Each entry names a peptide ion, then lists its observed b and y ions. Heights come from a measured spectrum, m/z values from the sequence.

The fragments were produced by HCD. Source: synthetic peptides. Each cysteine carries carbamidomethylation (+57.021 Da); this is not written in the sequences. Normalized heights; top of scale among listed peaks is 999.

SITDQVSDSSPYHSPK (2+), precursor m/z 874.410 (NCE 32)
147.113 115 y1
201.123 295 b2
244.166 153 y2
331.198 246 y3
468.257 145 y4
545.257 123 b5
728.373 190 y6
902.437 214 y8
1104.496 999 y10
1203.564 340 y11

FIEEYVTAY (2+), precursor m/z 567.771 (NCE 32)
182.081 999 y1
253.118 163 y2
261.160 106 b2
390.202 63 b3
519.245 107 b4
682.308 94 b5
781.377 35 b6

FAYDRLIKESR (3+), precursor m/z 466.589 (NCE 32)
175.119 120 y1
219.113 69 b2
262.151 214 y2
391.194 61 y3
451.283 185 y7 2+
508.796 83 y8 2+
519.289 108 y4
590.328 897 y9 2+
625.846 999 y10 2+
632.373 42 y5
653.304 23 b5
745.457 43 y6
766.388 16 b6
879.472 9 b7

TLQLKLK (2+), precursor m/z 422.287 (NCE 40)
147.113 999 y1
215.139 271 b2
260.197 453 y2
343.198 66 b3
388.292 284 y3
501.376 227 y4
629.434 159 y5